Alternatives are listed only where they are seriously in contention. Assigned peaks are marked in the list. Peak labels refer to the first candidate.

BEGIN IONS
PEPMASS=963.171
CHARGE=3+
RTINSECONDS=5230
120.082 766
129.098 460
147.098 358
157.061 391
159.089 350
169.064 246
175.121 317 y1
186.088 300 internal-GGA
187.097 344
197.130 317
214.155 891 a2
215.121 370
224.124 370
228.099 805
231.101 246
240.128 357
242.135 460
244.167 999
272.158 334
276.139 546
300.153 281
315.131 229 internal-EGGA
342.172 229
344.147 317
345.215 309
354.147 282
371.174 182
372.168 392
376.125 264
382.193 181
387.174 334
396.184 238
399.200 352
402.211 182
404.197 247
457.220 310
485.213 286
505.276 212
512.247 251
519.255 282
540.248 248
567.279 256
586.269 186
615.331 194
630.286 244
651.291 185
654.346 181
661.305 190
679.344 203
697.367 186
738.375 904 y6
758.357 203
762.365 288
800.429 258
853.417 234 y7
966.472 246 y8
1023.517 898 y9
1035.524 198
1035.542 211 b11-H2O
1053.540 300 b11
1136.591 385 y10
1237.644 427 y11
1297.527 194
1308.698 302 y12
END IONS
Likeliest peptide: QIPVIGAESGTVEGGALATLGIDYTELGR (good)
Modified residues: none
Calculated monoisotopic mass: 2886.4975 Da
Explained intensity: 26%
Bonds covered: 9 of 28
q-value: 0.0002
Protein match: Uncharacterized BCR (Cgl2251, Q8NNF3)

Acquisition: The sample comes from Corynebacterium glutamicum ATCC 13032. Experimental condition: strain: ATCC 13032; genotype: wild type; material: cells; medium: glucose minimal medium; time: late exponential phase; treatment: regular iron; dose: 36 µM iron. Digestion was done with trypsin. MS instrument: TripleTOF 6600.